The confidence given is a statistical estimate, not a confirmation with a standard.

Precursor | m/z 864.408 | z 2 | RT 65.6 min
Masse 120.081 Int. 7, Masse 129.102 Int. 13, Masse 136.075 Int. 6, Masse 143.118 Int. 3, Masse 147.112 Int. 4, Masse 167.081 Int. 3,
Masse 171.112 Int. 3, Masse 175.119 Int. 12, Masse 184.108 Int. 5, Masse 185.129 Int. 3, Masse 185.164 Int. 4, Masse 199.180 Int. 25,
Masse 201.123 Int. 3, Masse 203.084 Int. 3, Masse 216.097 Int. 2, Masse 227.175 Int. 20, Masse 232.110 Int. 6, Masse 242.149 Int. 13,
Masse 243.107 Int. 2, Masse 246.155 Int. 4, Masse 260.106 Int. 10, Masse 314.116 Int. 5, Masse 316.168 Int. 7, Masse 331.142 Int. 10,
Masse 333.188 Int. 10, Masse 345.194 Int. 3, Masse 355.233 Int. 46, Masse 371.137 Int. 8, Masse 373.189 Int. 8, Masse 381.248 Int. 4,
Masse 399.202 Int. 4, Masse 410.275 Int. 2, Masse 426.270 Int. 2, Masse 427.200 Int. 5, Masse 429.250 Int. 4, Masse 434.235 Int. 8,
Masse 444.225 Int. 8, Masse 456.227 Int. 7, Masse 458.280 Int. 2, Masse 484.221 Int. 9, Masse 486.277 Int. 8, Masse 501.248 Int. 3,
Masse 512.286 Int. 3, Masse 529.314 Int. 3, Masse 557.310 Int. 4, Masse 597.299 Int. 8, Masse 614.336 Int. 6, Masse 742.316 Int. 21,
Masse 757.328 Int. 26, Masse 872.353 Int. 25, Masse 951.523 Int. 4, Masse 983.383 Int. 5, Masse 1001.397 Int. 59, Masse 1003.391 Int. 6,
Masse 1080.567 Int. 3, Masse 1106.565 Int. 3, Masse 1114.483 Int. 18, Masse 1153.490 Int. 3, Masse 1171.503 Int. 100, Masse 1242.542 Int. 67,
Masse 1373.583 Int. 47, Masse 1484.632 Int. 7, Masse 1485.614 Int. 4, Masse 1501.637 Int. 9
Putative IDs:
- LLQMAGIEDC[Carbamidomethyl]YTSAR | 0.99
Modifications: carbamidomethylation on C10
Molecular formula: C72H118N20O25S2
Share of listed intensity explained: 82%
Bond coverage: 13 of 14
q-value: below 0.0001
From protein: Small ribosomal subunit protein uS5 (100115790, A0A7M7G622)
Position in protein: 202-216
Organism: Nasonia vitripennis
Stretches of unproven order: none
Peaks accounted for:
Masse 120.081 Int. 7 <n/a>, Masse 129.102 Int. 13 <n/a>, Masse 136.075 Int. 6 <imm Y>, Masse 143.118 Int. 3 <internal GI-CO>, Masse 147.112 Int. 4 <n/a>, Masse 167.081 Int. 3 <n/a>,
Masse 171.112 Int. 3 <internal GI>, Masse 175.119 Int. 12 <y1>, Masse 184.108 Int. 5 <n/a>, Masse 185.129 Int. 3 <n/a>, Masse 185.164 Int. 4 <n/a>, Masse 199.180 Int. 25 <a2>,
Masse 201.123 Int. 3 <n/a>, Masse 203.084 Int. 3 <internal MA>, Masse 216.097 Int. 2 <n/a>, Masse 227.175 Int. 20 <b2>, Masse 232.110 Int. 6 <internal QM-CO>, Masse 242.149 Int. 13 <internal LQ>,
Masse 243.107 Int. 2 <n/a>, Masse 246.155 Int. 4 <y2>, Masse 260.106 Int. 10 <internal QM>, Masse 314.116 Int. 5 <n/a>, Masse 316.168 Int. 7 <n/a>, Masse 331.142 Int. 10 <internal QMA>,
Masse 333.188 Int. 10 <y3>, Masse 345.194 Int. 3 <n/a>, Masse 355.233 Int. 46 <b3>, Masse 371.137 Int. 8 <n/a>, Masse 373.189 Int. 8 <internal LQM>, Masse 381.248 Int. 4 <n/a>,
Masse 399.202 Int. 4 <n/a>, Masse 410.275 Int. 2 <n/a>, Masse 426.270 Int. 2 <n/a>, Masse 427.200 Int. 5 <n/a>, Masse 429.250 Int. 4 <n/a>, Masse 434.235 Int. 8 <y4>,
Masse 444.225 Int. 8 <internal LQMA>, Masse 456.227 Int. 7 <n/a>, Masse 458.280 Int. 2 <a4>, Masse 484.221 Int. 9 <n/a>, Masse 486.277 Int. 8 <b4>, Masse 501.248 Int. 3 <n/a>,
Masse 512.286 Int. 3 <n/a>, Masse 529.314 Int. 3 <a5>, Masse 557.310 Int. 4 <b5>, Masse 597.299 Int. 8 <y5>, Masse 614.336 Int. 6 <b6>, Masse 742.316 Int. 21 <y13-H2O++>,
Masse 757.328 Int. 26 <y6>, Masse 872.353 Int. 25 <y7>, Masse 951.523 Int. 4 <n/a>, Masse 983.383 Int. 5 <y8-H2O>, Masse 1001.397 Int. 59 <y8>, Masse 1003.391 Int. 6 <n/a>,
Masse 1080.567 Int. 3 <n/a>, Masse 1106.565 Int. 3 <n/a>, Masse 1114.483 Int. 18 <y9>, Masse 1153.490 Int. 3 <y10-H2O>, Masse 1171.503 Int. 100 <y10>, Masse 1242.542 Int. 67 <y11>,
Masse 1373.583 Int. 47 <y12>, Masse 1484.632 Int. 7 <n/a>, Masse 1485.614 Int. 4 <n/a>, Masse 1501.637 Int. 9 <y13>

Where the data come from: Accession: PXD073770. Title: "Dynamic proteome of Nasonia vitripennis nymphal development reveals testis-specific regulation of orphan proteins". Species: Nasonia vitripennis. The protease here was trypsin. Mass spectrometer: Q Exactive HF.